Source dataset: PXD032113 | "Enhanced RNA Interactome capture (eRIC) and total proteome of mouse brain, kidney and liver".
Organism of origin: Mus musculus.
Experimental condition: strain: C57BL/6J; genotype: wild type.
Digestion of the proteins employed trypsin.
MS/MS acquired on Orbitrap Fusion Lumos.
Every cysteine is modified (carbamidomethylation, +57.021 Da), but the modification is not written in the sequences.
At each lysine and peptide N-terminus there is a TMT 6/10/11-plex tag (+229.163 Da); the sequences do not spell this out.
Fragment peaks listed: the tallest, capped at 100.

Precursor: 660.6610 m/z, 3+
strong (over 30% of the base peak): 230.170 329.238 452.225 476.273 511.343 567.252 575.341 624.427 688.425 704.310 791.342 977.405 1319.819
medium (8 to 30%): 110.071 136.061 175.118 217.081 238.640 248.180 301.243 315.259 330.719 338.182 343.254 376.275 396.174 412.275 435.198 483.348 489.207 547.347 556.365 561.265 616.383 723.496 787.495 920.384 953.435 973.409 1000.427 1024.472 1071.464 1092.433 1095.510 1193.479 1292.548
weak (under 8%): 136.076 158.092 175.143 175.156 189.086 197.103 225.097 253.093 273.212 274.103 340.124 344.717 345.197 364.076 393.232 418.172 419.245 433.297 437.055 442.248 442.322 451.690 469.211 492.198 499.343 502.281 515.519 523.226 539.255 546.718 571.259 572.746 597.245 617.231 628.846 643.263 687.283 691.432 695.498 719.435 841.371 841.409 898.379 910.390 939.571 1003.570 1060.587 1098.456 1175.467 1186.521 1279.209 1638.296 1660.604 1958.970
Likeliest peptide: VM[Oxidation]VIVTDGESHDNYR (secure, 99%)
Mods: oxidation on M2 | Bonds covered: 14 of 14 | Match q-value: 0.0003 | Protein's organism: Mus musculus | Precursor neutral mass: 1978.961 Da | Residues whose order the peaks leave open: none
Peaks accounted for: 110.071 Imm-H | 136.076 Imm-Y | 158.092 y1-NH3 | 175.118 y1 | 189.086 internal-TD-CO | 197.103 internal-SH-CO | 217.081 internal-TD | 225.097 internal-SH | 230.170 whole tag | 253.093 internal-HD | 274.103 internal-TDG | 301.243 a1 | 329.238 b1 | 338.182 y2 | 340.124 internal-SHD | 396.174 y6++ | 412.275 b2-CH4SO | 435.198 y3-NH3 | 451.690 y7-H2O++ | 452.225 y3 | 476.273 b2 | 489.207 y8++ | 511.343 b3-CH4SO | 546.718 y9++ | 547.347 a3 | 567.252 y4 | 575.341 b3 | 597.245 y10++ | 624.427 b4-CH4SO | 687.283 y5-NH3 | 688.425 b4 | 704.310 y5 | 723.496 b5-CH4SO | 787.495 b5 | 791.342 y6 | 920.384 y7 | 939.571 b7-CH4SO | 977.405 y8 | 1003.570 b7 | 1060.587 b8 | 1092.433 y9 | 1175.467 y10-H2O | 1193.479 y10 | 1292.548 y11